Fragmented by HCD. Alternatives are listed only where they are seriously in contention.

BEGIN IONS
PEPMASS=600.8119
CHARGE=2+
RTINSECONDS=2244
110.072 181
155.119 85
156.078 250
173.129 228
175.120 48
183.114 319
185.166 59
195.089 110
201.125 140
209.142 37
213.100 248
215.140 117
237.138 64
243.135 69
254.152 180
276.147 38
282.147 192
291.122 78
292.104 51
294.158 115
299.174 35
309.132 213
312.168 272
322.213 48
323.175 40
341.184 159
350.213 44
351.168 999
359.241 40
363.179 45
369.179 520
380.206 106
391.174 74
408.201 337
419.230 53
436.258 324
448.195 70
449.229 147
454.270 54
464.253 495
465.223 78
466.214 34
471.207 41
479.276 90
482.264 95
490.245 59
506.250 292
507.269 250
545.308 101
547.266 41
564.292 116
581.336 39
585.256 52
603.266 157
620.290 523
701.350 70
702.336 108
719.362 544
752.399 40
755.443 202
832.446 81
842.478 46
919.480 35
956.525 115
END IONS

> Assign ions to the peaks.
- 156.078: y1 +H
- 213.100: y2 +G
- 312.168: y3 +V
- 449.229: y4 +H
- 506.250: y5 +G
- 620.290: y6 +N
- 719.362: y7 +V
- 832.446: y8 +L
- 919.480: y9 +S
- 282.147: b3 +[-17.0265]-QGL
- 369.179: b4 +S
- 482.264: b5 +L
- 581.336: b6 +V
- 752.399: b8 +NG
- 195.089: y2-18
- 294.158: y3-18
- 603.266: y6-17
- 702.336: y7-17
- 351.168: b4-18
- 464.253: b5-18
- 254.152: a3
- 341.184: a4
- 454.270: a5
- 173.129: internal LS-28
- 183.114: internal LS-18
- 201.125: internal LS
- 209.142: internal HV-28
- 237.138: internal HV
- 309.132: internal NGH
- 408.201: internal VNGH
- 110.072: imm. H

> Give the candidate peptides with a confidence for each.
[-17.0265]-QGLSLVNGHVGH [confident, 99%]

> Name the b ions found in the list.
b3, b4, b5, b6 and b8.